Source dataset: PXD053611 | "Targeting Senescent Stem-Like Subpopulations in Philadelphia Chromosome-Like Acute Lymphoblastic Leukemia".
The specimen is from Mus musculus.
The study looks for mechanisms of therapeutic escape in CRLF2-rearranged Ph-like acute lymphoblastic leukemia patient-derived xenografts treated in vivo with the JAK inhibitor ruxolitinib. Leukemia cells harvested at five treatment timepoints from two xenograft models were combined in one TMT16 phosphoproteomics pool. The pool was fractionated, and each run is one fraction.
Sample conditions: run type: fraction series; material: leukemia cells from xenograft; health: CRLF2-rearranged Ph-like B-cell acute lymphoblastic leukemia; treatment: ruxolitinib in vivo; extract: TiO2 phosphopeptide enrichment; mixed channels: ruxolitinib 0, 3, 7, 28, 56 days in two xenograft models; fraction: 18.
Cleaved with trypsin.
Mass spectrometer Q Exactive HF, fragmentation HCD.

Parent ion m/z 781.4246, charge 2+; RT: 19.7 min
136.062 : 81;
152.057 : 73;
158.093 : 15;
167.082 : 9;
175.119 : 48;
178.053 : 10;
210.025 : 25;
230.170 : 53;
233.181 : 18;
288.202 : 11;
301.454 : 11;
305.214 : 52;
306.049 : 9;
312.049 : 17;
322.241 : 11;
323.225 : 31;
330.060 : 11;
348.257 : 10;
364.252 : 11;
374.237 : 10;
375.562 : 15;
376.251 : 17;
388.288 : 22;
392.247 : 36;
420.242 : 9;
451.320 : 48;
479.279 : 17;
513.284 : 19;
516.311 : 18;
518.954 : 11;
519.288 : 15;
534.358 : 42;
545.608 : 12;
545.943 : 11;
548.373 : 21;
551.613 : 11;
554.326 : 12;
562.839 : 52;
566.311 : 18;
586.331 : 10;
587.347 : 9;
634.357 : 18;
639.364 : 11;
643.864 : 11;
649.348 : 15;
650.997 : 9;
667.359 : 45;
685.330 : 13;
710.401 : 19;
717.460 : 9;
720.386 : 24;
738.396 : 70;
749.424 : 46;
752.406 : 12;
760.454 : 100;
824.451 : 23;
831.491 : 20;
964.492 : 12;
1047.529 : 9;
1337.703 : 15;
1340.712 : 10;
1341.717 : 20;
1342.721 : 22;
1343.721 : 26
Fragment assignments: 305.214 tag ion, 364.252 a1, 392.247 b1, 451.320 y1, 479.279 b2, 534.358 y2-CH4SO, 566.311 b3, 639.364 a4, 649.348 b4-H2O, 667.359 b4, 710.401 a5, 720.386 b5-H2O, 738.396 b5, 749.424 precursor-CH4SO²⁺, 760.454 y4-CH4SO, 824.451 y4, 831.491 y5-CH4SO, 964.492 b7, 1047.529 b8-CH4SO
Peptide candidates:
1. [TMTpro]-SSSTAPEM[Oxidation]K[TMTpro] [very high, 99%]
Modified residues: a TMTpro tag on the N-terminus, oxidation on M8 and a TMTpro tag on K9 | Monoisotopic mass: 1560.8315 Da | Precursor error: +2.0 ppm | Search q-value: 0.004 | Neutral mass: 1560.835 Da | Residues the ladder does not order: P6-E7